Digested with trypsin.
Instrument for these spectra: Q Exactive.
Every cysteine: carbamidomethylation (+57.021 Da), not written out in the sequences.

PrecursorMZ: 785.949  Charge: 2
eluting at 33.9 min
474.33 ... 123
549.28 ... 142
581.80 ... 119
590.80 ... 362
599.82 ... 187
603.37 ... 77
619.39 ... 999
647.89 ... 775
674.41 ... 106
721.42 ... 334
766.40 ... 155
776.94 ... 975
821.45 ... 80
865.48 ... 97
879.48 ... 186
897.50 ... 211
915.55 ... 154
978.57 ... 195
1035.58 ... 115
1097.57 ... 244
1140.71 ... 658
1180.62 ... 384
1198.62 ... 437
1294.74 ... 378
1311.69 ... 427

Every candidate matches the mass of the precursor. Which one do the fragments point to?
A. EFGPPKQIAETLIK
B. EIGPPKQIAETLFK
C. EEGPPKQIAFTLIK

Answer: A
Tally of matched b and y ions: 14 for A, 1 for B and 7 for C.

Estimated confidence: 99%
Annotation: 474.33 y4, 549.28 b10++, 590.80 b11-H2O++, 599.82 b11++, 603.37 y5, 619.39 y11++, 647.89 y12++, 674.41 y6, 721.42 y13++, 766.40 b7-H2O, 776.94 prec-H2O++, 879.48 b8-H2O, 897.50 b8, 915.55 y8, 1097.57 b10, 1140.71 y10, 1180.62 b11-H2O, 1198.62 b11, 1311.69 b12